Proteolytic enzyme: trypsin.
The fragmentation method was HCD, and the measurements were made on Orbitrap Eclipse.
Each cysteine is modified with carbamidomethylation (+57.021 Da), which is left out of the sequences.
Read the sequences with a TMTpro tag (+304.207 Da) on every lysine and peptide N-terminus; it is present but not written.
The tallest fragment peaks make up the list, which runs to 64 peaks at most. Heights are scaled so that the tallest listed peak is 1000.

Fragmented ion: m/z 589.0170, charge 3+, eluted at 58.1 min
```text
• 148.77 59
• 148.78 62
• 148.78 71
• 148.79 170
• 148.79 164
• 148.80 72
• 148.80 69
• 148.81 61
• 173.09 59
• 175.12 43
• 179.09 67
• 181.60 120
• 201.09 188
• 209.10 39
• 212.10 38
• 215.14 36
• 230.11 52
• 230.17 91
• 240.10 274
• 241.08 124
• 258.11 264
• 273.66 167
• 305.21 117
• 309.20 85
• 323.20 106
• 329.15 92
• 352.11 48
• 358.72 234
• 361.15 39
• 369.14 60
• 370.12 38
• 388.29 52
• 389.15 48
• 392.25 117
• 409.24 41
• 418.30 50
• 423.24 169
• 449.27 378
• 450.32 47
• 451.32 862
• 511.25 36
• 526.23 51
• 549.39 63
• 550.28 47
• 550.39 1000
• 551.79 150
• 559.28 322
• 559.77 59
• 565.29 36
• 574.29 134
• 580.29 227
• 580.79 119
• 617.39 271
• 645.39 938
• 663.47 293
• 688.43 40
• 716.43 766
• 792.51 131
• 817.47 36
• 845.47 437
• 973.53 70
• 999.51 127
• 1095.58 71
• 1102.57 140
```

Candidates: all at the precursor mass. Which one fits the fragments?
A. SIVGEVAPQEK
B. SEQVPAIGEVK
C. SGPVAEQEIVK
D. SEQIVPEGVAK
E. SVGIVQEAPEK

Chosen: C (SGPVAEQEIVK).

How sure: confident
Labelled peaks:
- y1+ +K, 451.32
- y2+ +V, 550.39
- y3+ +I, 663.47
- y4+ +E, 792.51
- b1+ +S, 392.25
- b2+ +G, 449.27
- b4+ +PV, 645.39
- b5+ +A, 716.43
- b6+ +E, 845.47
- b7+ +Q, 973.53
- b8+ +E, 1102.57
- a4+, 617.39
- a5+, 688.43
- a6+, 817.47
- int. AE-CO, 173.09
- int. AE, 201.09
- int. EQ-CO, 230.11
- int. EQ-H2O, 240.10
- int. EQ, 258.11
- int. AEQ, 329.15
- intact tag, 305.21